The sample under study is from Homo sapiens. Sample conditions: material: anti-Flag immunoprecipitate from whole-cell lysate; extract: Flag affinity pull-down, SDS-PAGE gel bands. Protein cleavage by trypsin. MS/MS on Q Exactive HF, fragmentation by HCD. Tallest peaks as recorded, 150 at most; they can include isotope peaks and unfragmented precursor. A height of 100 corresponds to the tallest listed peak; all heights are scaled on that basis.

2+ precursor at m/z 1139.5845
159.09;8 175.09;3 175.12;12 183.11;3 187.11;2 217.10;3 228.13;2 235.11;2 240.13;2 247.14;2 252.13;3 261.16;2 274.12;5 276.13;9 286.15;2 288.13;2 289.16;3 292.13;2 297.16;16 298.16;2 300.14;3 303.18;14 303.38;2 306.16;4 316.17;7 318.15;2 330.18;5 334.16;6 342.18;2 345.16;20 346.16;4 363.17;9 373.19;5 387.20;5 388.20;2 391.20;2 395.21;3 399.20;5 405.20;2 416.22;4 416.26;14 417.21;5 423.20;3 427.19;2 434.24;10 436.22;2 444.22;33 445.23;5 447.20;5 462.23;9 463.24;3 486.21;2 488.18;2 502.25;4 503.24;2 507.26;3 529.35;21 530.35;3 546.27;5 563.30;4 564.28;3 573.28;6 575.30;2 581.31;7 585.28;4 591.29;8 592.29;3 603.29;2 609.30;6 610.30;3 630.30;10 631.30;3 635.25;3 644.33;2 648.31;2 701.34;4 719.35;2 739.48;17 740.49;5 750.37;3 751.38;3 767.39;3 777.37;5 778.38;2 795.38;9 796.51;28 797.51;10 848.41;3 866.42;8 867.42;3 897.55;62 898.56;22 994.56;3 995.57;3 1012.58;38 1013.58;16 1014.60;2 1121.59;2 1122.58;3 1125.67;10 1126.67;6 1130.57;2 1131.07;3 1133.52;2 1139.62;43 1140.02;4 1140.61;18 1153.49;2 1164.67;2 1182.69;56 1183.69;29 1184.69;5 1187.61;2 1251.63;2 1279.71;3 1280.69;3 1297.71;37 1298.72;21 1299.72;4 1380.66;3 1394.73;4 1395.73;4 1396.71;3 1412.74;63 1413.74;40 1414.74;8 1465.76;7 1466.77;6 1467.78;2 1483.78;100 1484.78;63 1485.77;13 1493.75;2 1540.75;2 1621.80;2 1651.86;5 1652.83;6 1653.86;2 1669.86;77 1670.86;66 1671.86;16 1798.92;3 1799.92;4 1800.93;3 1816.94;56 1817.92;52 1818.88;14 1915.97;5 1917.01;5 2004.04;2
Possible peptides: {"AGFSVFWADDGLDTGPILLQR": "very high, 99%"}
Calculated monoisotopic mass: 2277.1430 Da
Precursor mass error: +5.0 ppm
Intensity explained: 78%
Bonds covered: 17 of 20
From protein: Mitochondrial 10-formyltetrahydrofolate dehydrogenase (ALDH1L2, Q3SY69)
Position in protein: 152-172
Species: Homo sapiens
Stretches of unproven order: A1-F3, P16-I17
Labelled peaks: {"175.12": "y1", "303.18": "y2", "416.26": "y3", "529.35": "y4", "739.48": "y6", "796.51": "y7", "897.55": "y8", "1012.58": "y9", "1125.67": "y10", "1182.69": "y11", "1297.71": "y12", "1412.74": "y13", "1483.78": "y14", "1669.86": "y15", "1816.94": "y16", "276.13": "b3", "363.17": "b4", "462.23": "b5", "609.30": "b6", "795.38": "b7", "866.42": "b8", "1153.49": "b11", "286.15": "y2-NH3", "994.56": "y9-H2O", "1164.67": "y11-H2O", "1279.71": "y12-H2O", "1280.69": "y12-NH3", "1394.73": "y13-H2O", "1465.76": "y14-H2O", "1651.86": "y15-H2O", "1652.83": "y15-NH3", "1798.92": "y16-H2O", "345.16": "b4-H2O", "444.22": "b5-H2O", "591.29": "b6-H2O", "777.37": "b7-H2O", "848.41": "b8-H2O", "434.24": "a5", "581.31": "a6", "767.39": "a7", "1130.57": "precursor-H2O++", "187.11": "int(SV)", "217.10": "int(FS-H2O)", "235.11": "int(FS)", "247.14": "int(VF)", "274.12": "int(GFS-H2O)", "292.13": "int(GFS)", "306.16": "int(FW-CO)", "334.16": "int(FW)", "391.20": "int(GFSV)", "488.18": "int(WADD)", "159.09": "immonium W", "346.16": "b4-H2O M+1", "445.23": "b5-H2O M+1", "463.24": "b5 M+1", "530.35": "y4 M+1", "592.29": "b6-H2O M+1", "610.30": "b6 M+1", "740.49": "y6 M+1", "778.38": "b7-H2O M+1", "797.51": "y7 M+1", "867.42": "b8 M+1", "898.56": "y8 M+1", "995.57": "y9-H2O M+1", "1013.58": "y9 M+1", "1126.67": "y10 M+1", "1131.07": "precursor-H2O++ M+1", "1183.69": "y11 M+1", "1184.69": "y11 M+2", "1298.72": "y12 M+1", "1299.72": "y12 M+2", "1395.73": "y13-H2O M+1", "1413.74": "y13 M+1", "1414.74": "y13 M+2", "1466.77": "y14-H2O M+1", "1467.78": "y14-H2O M+2", "1484.78": "y14 M+1", "1485.77": "y14 M+2", "1670.86": "y15 M+1", "1671.86": "y15 M+2", "1799.92": "y16-H2O M+1", "1800.93": "y16-H2O M+2"}